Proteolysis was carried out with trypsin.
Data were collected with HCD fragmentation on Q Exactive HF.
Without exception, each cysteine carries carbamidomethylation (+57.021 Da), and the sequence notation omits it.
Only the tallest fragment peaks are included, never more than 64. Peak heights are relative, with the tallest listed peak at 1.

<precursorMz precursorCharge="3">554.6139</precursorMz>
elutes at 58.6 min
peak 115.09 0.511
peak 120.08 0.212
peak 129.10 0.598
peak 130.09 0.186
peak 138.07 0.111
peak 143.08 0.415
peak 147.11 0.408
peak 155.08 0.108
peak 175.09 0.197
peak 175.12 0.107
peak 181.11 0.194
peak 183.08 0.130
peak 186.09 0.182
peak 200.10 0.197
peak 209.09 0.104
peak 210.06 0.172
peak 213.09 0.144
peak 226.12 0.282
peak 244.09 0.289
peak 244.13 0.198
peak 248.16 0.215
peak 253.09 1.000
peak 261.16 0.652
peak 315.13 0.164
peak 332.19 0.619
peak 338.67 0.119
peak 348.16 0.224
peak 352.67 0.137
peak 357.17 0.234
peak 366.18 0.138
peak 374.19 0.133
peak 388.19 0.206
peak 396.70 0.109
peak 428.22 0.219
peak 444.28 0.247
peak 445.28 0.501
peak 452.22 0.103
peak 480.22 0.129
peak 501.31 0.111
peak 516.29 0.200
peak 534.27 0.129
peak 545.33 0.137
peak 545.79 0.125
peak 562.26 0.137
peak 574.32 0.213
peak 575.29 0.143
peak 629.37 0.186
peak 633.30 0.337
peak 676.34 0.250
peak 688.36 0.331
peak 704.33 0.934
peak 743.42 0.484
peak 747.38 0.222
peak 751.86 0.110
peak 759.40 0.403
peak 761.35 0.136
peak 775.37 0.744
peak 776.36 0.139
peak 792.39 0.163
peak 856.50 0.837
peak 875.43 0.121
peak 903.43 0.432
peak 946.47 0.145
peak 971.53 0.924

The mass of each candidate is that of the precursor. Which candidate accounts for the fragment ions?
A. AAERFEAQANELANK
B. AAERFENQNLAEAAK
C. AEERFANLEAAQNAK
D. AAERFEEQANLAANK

A, that is, AAERFEAQANELANK. Matched b and y ions per candidate: 16 for A, 6 for B, 5 for C and 8 for D.

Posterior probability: 0.99
Peak assignments: 115.09 is a2, 120.08 is imm F, 129.10 is y1-18, 130.09 is y1-17, 143.08 is b2, 147.11 is y1, 186.09 is int(AN), 200.10 is int(AQ), 244.09 is int(NE), 244.13 is a3, 261.16 is y2, 332.19 is y3, 352.67 is b6(2+), 357.17 is int(NEL), 388.19 is b7(2+), 428.22 is b4, 445.28 is y4, 452.22 is b8(2+), 562.26 is int(ERFE), 574.32 is y5, 575.29 is b5, 688.36 is y6, 704.33 is b6, 751.86 is y13-17(2+), 759.40 is y7, 775.37 is b7, 903.43 is b8